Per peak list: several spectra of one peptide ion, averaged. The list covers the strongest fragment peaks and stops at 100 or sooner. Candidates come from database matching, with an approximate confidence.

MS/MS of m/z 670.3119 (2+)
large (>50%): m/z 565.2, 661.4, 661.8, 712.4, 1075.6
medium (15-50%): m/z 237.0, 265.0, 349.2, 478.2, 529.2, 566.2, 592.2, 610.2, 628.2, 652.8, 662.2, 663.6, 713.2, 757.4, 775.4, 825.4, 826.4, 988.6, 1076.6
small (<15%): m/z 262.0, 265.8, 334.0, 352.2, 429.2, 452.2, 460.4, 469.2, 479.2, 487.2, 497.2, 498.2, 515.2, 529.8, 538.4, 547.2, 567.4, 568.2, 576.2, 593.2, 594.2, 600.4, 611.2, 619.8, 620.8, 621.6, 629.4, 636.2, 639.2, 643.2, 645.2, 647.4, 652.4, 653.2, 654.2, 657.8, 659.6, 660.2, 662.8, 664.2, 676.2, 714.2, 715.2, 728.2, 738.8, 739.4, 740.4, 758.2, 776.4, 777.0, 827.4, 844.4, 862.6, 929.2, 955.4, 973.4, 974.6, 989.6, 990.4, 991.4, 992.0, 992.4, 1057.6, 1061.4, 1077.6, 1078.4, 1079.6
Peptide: TYSYLFSESSR
Confidence in the match: 0.99
Mods: none
Formula: C60H86N14O21
Calculated mass: 1338.6092 Da
Fragment annotation:
y2+ +SR: 262.0
y3+ +S: 349.2
y4+ +E: 478.2
y5+ +S: 565.2
y6+ +F: 712.4
y7+ +L: 825.4
y8+ +Y: 988.6
y9+ +S: 1075.6
y9++: 538.4
y10++ +Y: 619.8
b2+ +TY: 265.0
b3+ +S: 352.2
b4+ +Y: 515.2
b5+ +L: 628.2
b6+ +F: 775.4
b7+ +S: 862.6
b8+ +E: 991.4
y5-H2O+: 547.2
y9-H2O+: 1057.6
b3-H2O+: 334.0
b4-H2O+: 497.2
b5-H2O+: 610.2
b6-H2O+: 757.4
b7-H2O+: 844.4
b8-H2O+: 973.4
a2+: 237.0
a4+: 487.2
prec-H2O++: 661.4
y4+ M+1: 479.2
y5+ M+1: 566.2
b5-H2O+ M+1: 611.2
b6+ M+1: 776.4
y7+ M+1: 826.4
b8-H2O+ M+1: 974.6
y8+ M+1: 989.6
y9+ M+1: 1076.6

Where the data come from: Species of origin: Danio rerio. Ion dissociation was performed by CID. Fragment m/z values are accurate only to about 0.5.